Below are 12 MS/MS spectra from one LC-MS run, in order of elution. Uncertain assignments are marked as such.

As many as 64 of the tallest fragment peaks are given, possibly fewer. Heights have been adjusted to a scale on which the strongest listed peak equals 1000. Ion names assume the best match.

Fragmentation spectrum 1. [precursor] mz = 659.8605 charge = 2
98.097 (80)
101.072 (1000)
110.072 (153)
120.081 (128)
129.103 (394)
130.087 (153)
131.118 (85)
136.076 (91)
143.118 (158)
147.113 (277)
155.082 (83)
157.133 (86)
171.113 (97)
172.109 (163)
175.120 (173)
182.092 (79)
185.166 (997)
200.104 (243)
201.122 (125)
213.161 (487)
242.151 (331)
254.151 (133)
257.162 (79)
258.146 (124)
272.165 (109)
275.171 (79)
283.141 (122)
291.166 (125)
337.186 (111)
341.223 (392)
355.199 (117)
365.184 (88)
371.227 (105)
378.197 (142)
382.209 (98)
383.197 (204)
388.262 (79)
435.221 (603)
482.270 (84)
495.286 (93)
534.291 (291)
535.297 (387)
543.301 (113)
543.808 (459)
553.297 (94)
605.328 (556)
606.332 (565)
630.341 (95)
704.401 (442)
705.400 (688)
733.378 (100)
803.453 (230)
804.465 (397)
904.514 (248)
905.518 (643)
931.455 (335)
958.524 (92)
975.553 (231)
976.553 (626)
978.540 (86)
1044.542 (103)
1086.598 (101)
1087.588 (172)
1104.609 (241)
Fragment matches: none made
Candidates, best first: no peptide assigned

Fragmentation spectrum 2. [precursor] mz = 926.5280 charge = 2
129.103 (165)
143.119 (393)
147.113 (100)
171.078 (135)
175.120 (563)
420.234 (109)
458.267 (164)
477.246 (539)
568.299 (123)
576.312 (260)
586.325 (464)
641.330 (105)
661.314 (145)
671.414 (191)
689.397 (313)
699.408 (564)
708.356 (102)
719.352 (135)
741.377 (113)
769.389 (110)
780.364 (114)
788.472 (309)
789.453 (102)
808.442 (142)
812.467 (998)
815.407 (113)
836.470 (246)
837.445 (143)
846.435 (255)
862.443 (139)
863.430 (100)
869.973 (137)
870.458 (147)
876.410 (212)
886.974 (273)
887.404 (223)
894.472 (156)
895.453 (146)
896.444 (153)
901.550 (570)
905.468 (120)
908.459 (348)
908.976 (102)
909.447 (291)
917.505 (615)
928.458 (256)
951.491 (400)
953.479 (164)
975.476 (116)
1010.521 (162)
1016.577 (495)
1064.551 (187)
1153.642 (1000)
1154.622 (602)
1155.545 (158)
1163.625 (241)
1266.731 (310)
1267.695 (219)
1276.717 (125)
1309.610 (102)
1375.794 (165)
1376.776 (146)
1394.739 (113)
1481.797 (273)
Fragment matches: none made
Candidates, best first: unknown

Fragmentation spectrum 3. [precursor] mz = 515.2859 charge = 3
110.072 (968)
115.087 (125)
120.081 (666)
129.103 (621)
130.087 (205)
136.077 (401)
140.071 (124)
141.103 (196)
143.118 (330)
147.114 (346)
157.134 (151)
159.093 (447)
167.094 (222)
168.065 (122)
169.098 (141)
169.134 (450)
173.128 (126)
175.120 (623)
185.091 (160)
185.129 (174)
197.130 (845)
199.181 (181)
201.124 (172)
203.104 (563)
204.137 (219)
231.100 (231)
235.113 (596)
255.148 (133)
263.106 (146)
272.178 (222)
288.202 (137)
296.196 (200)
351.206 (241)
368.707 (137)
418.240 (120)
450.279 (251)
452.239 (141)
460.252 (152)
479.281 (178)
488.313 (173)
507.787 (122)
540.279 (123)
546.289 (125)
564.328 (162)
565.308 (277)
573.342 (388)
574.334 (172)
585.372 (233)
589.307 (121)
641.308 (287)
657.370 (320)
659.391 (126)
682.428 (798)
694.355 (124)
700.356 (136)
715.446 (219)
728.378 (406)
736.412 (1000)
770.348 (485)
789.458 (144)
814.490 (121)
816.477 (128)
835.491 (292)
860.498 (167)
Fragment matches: y1 +K at 147.11; y2 +G at 204.14; y3 +F at 351.21; y4 +V at 450.28; y9^2 at 507.79; y10^2 +L at 564.33; y11^2 +W at 657.37; b2 +TE at 231.10; y1-18 at 129.10; y1-17 at 130.09; a2 at 203.10; imm H at 110.07; imm F at 120.08; imm W at 159.09
Candidates, best first:
#1 TEWLDGK[Dimethyl]HVVFGK 65%

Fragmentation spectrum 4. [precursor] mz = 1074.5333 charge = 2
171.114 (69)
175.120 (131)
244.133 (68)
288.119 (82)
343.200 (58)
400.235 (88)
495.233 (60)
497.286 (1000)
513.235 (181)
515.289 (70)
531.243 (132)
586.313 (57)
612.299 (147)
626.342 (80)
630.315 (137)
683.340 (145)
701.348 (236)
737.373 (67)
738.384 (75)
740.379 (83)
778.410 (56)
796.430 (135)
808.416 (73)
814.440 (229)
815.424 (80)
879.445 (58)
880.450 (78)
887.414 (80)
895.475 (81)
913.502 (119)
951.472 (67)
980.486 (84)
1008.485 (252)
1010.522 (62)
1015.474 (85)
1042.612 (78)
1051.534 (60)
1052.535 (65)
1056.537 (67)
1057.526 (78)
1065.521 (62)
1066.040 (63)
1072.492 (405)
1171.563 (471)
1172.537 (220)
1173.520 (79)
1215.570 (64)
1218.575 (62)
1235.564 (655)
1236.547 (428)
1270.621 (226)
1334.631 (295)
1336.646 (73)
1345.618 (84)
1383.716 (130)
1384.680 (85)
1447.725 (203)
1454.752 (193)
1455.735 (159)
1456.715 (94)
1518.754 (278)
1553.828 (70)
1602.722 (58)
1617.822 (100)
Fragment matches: y1 +R at 175.12; y4 +PGA at 400.24; y5 +P at 497.29; y6 +E at 626.34; y7 +N at 740.38; y8 +M[Oxidation] at 887.41; y9 +Q at 1015.47; y10 +G at 1072.49; y11 +Y at 1235.56; y12 +V at 1334.63; y13 +L at 1447.73; y14 +A at 1518.75; y15 +V at 1617.82; b3 +DAT at 288.12; b5 +SK[Formyl] at 531.24; b6 +V at 630.32; b7 +A at 701.35; b8 +L at 814.44; b9 +V at 913.50; y9-64 at 951.47; y11-64 at 1171.56; y13-64 at 1383.72; y14-64 at 1454.75; y15-64 at 1553.83; b5-18 at 513.24; b6-18 at 612.30; b7-18 at 683.34; b8-18 at 796.43; prec-18^2 at 1065.52; prec-17^2 at 1066.04; internal-VA at 171.11; internal-SK[Formyl] at 244.13; internal-SK[Formyl]V at 343.20
Candidates, best first:
#1 DATSK[Formyl]VALVYGQM[Oxidation]NEPPGAR 85%
Precursor mass error: +9.5 ppm
Protein: ATP synthase F(1) complex subunit beta, mitochondrial (ATP5F1B, P06576)
Taxon: Homo sapiens

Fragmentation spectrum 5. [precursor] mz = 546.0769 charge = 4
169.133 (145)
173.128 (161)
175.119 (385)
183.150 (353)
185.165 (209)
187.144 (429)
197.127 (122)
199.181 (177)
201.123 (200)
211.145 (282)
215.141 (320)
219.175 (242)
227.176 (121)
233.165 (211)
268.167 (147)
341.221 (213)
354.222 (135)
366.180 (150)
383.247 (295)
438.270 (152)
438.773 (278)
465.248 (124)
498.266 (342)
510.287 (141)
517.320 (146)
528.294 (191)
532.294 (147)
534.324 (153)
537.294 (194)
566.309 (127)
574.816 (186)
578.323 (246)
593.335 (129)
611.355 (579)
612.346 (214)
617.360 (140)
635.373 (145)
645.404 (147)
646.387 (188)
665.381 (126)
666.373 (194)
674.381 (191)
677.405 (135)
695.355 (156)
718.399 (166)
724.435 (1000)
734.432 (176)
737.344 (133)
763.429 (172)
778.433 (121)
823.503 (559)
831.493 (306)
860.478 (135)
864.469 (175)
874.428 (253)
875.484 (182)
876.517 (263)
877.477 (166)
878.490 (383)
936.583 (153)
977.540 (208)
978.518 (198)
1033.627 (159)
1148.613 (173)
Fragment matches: y3 +HVK at 383.25; y4 +D at 498.27; y5 +L at 611.36; y6 +I at 724.44; y7 +V at 823.50; y8 +L at 936.58; y9 +P at 1033.63; y9^2 at 517.32; b2 +LT at 215.14; b4 +YK[Dimethyl] at 534.32; b5 +T at 635.37; b6 +V at 734.43; b8 +SG at 878.49; b11 +VNG at 1148.61; b11^2 at 574.82; y5-18 at 593.34; b2-18 at 197.13; b5-18 at 617.36; b8-18 at 860.48; b10-18^2 at 537.29; b11-17^2 at 566.31; a2 at 187.14; internal-TV-28 at 173.13; internal-PL-28 at 183.15; internal-IL-28 at 199.18; internal-TV at 201.12; internal-PL at 211.15; internal-IL at 227.18
Candidates, best first:
#1 LTYK[Dimethyl]TVSGVNGPLVILDHVK 85%
Precursor mass error: +9.9 ppm
Protein: V-type proton ATPase subunit B, brain isoform (ATP6V1B2, P21281)
Taxon: Homo sapiens

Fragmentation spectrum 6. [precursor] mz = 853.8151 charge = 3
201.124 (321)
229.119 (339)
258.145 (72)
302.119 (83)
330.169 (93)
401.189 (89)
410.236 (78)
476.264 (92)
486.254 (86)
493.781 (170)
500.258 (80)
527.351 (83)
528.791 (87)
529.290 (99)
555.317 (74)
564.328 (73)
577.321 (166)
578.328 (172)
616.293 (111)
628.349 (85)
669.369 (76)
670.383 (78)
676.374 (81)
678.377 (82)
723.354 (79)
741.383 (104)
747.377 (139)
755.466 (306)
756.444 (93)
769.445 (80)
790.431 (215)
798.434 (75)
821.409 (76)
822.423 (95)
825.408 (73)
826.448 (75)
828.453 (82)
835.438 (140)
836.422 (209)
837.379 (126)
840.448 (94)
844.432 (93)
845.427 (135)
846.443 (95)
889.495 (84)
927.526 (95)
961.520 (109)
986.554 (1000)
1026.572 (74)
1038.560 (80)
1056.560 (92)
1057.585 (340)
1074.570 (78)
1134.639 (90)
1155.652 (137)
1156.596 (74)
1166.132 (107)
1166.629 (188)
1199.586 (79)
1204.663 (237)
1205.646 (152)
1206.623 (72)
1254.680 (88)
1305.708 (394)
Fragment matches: y4 at 476.26; y5 +T at 577.32; y6 +V at 676.37; y7 +N at 790.43; y8 +V at 889.50; y9 +P at 986.55; y9^2 at 493.78; y10 +A at 1057.59; y10^2 at 529.29; y11 +F at 1204.66; y12 +T at 1305.71; y16^2 at 846.44; y22^2 at 1166.13; b2 +VE at 229.12; b3 +T at 330.17; b5 +GV at 486.25; b7 +LK[Dimethyl] at 755.47; b10 +P[Oxidation]GM at 1056.56; b10^2 at 528.79; b11 +V at 1155.65; b11^2 at 578.33; b13^2 +VT at 678.38; b10-18 at 1038.56; b13-18^2 at 669.37; a2 at 201.12; internal-TGV at 258.15; internal-P[Oxidation]GM at 302.12; y22^2 M+1 at 1166.63
Candidates, best first:
#1 VETGVLK[Dimethyl]P[Oxidation]GMVVTFAPVNVTTEVK 75%
#2 VETGVLK[Dimethyl]PGM[Oxidation]VVTFAPVNVTTEVK 15%
These differ only in where the modification sits.

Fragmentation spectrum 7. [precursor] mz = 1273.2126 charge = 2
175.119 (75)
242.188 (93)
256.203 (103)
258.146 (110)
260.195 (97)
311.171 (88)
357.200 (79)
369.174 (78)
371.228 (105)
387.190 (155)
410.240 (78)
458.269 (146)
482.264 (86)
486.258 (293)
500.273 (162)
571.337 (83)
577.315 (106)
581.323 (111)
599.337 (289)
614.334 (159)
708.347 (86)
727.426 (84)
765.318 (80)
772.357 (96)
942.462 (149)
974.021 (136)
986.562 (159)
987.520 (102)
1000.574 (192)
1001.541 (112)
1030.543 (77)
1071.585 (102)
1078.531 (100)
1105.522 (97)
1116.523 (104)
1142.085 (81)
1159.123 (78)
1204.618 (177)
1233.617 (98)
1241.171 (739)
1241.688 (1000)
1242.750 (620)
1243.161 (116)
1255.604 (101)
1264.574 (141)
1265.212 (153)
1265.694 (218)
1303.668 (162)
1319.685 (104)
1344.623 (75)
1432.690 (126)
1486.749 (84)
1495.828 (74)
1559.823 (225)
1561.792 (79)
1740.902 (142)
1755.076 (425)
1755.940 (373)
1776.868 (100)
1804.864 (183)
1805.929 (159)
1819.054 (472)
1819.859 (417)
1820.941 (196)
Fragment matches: none made
Candidates, best first: no confident match

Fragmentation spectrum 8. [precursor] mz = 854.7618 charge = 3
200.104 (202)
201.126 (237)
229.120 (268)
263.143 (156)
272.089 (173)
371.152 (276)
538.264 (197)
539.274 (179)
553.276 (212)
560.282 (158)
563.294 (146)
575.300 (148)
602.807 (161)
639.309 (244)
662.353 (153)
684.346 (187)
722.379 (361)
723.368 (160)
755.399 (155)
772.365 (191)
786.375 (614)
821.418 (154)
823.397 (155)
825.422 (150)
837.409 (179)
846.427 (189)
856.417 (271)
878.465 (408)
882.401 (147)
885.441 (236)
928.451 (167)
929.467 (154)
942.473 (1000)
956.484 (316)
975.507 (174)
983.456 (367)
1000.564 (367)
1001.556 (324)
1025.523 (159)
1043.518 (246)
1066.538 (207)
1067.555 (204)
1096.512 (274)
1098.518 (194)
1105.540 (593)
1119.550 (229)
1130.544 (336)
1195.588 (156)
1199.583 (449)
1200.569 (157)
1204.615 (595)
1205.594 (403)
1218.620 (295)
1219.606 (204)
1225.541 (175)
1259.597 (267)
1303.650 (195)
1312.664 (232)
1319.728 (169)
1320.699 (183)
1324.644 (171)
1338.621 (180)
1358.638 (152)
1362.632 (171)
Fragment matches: none made
Candidates, best first: unknown

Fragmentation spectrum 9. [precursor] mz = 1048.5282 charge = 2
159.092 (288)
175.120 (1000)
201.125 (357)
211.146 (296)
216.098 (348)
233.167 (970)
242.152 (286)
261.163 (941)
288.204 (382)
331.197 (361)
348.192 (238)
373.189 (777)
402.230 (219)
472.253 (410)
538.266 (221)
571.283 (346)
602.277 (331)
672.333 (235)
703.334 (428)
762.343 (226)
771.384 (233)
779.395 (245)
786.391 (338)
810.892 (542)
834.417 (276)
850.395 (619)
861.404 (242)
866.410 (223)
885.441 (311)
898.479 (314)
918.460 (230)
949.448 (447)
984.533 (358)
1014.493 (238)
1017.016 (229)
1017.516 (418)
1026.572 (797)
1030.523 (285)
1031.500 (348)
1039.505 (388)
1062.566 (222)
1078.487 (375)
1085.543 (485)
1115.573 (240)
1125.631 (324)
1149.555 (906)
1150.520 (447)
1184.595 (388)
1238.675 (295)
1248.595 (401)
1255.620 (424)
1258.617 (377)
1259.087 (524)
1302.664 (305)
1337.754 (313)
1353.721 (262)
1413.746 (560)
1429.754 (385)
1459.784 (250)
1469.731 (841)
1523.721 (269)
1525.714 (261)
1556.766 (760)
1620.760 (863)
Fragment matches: y5 at 602.28; y7 +FT at 850.40; y8 +V at 949.45; y9 +E at 1078.49; y10 +A at 1149.56; y11 +V at 1248.60; y13 +FQ at 1523.72; y14 +P at 1620.76; y14^2 at 810.89; b2 +FL at 261.16; b3 +S at 348.19; y7-64 at 786.39; y9-64 at 1014.49; y11-64 at 1184.60; y15-17^2 at 866.41; b6-17 at 703.33; a2 at 233.17; prec-18^2 at 1039.51; internal-PFQV at 472.25; internal-PFQVAE at 672.33
Candidates, best first:
#1 FLSQPFQVAEVFTGH[Carbamidomethyl]M[Oxidation]GK 70%

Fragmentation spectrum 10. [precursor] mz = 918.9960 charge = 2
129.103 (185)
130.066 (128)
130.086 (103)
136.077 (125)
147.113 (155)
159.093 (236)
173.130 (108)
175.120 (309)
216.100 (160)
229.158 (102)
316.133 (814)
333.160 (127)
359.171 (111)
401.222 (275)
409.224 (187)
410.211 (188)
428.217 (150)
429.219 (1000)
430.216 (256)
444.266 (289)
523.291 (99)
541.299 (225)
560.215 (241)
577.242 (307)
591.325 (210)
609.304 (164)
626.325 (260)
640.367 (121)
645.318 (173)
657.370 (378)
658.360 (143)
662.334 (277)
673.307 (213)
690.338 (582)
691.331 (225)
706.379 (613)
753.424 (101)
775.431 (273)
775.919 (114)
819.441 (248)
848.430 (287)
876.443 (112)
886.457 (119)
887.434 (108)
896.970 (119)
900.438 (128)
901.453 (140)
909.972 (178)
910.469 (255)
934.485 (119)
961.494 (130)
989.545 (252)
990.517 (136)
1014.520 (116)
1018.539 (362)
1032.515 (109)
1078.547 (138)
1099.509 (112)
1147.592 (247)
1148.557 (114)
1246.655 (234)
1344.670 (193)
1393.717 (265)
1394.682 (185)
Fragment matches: y1 +R at 175.12; y3 +FS at 409.22; y7 at 848.43; y8 +L at 961.49; y9 +G at 1018.54; y10 +E at 1147.59; y11 +V at 1246.66; y12 +F at 1393.72; y13^2 +K[Dimethyl] at 775.43; b3 +TWK[Dimethyl] at 444.27; b4 +F at 591.33; b6 +VE at 819.44; b8 +GL at 989.55; b11^2 +PIN at 657.37; b7-17^2 at 430.22; b12-17^2 at 706.38; prec-18^2 at 909.97; prec-17^2 at 910.47; imm W at 159.09
Candidates, best first:
#1 TWK[Dimethyl]FVEGLPINDFSR 90%
Precursor mass error: +11.1 ppm
Protein: Malate dehydrogenase, cytoplasmic (MDH1, P40925)
Taxon: Homo sapiens

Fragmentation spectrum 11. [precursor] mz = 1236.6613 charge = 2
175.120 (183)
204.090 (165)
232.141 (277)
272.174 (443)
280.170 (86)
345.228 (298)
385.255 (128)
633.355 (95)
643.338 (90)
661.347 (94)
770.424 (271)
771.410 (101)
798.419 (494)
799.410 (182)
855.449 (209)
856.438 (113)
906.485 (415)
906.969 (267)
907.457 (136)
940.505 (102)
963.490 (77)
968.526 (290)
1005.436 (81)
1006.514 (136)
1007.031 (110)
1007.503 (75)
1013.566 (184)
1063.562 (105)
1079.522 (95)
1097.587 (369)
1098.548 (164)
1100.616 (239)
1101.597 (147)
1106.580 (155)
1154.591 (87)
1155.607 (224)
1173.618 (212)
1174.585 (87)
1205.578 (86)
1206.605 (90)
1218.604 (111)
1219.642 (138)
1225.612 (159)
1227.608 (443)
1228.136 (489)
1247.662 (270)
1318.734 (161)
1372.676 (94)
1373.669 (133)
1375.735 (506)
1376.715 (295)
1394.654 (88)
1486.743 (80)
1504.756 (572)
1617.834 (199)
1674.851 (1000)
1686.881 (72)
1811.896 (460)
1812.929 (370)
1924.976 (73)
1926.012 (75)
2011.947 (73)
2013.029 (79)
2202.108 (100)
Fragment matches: y1 +R at 175.12; y2 +P at 272.17; y3 +I at 385.26; y10 at 1013.57; y11 +S at 1100.62; y12 +F at 1247.66; y13 +A at 1318.73; y14 +G at 1375.74; y15 +E at 1504.76; y16 +I at 1617.83; y17 +G at 1674.85; y18^2 +H at 906.49; y20^2 +SL at 1006.51; y22^2 +SL at 1106.58; b6 at 661.35; b7 +H at 798.42; b8 +G at 855.45; b9 +I at 968.53; b11 +EG at 1154.59; b12 +A at 1225.61; b13 +F at 1372.68; y15-18 at 1486.74; y22-18^2 at 1097.59; b6-18 at 643.34; a6 at 633.36; prec-17^2 at 1228.14; b13 M+1 at 1373.67
Candidates, best first:
#1 YPSLSLHGIEGAFSGSGAK[Formyl]TVIPR 85%
Precursor mass error: +11.0 ppm
Protein: Cytosolic non-specific dipeptidase (CNDP2, Q96KP4)
Taxon: Homo sapiens

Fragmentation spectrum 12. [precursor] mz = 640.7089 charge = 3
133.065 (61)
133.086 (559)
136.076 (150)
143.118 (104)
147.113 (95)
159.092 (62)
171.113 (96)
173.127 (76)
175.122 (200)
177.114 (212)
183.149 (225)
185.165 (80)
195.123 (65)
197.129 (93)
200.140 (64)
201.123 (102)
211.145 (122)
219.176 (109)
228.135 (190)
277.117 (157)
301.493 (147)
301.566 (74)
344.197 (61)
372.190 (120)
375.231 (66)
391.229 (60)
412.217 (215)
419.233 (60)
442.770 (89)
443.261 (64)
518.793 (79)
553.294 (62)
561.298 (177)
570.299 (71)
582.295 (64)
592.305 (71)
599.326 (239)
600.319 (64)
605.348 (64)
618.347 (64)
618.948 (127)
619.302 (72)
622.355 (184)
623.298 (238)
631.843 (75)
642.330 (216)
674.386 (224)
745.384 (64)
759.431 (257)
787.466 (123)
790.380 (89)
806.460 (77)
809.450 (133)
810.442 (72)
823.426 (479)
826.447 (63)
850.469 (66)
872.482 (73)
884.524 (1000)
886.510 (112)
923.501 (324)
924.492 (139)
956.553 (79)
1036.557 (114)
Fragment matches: y1 +R at 175.12; y3 +VT at 375.23; y5 +AD at 561.30; y6 +L at 674.39; y7 +L at 787.47; y8 +P at 884.52; y8^2 at 442.77; b3 +[Carbamidomethyl]-KEG at 372.19; b6 +GLG at 599.33; b8 +PL at 809.45; b9 +N at 923.50; b10^2 +I at 518.79; b6-17 at 582.30; a3 at 344.20; internal-GGL at 228.14
Candidates, best first:
#1 [Carbamidomethyl]-KEGGLGPLNIPLLADVTR 30%
#2 K[Carbamidomethyl]EGGLGPLNIPLLADVTR 15%
#3 KE[Carbamidomethyl]GGLGPLNIPLLADVTR 15%
These differ only in where the modification sits.

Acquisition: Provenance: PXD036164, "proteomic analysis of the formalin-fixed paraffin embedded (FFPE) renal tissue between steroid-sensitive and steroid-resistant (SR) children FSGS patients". Material from Homo sapiens was analysed. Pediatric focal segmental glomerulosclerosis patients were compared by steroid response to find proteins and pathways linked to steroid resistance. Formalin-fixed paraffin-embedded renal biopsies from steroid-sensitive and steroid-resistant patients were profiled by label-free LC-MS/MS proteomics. The sample: material: kidney biopsy, formalin-fixed paraffin-embedded; clinical group: focal segmental glomerulosclerosis (children). The proteins were cleaved with trypsin. Mass spectrometer: Q Exactive HF. Fragmentation method: HCD.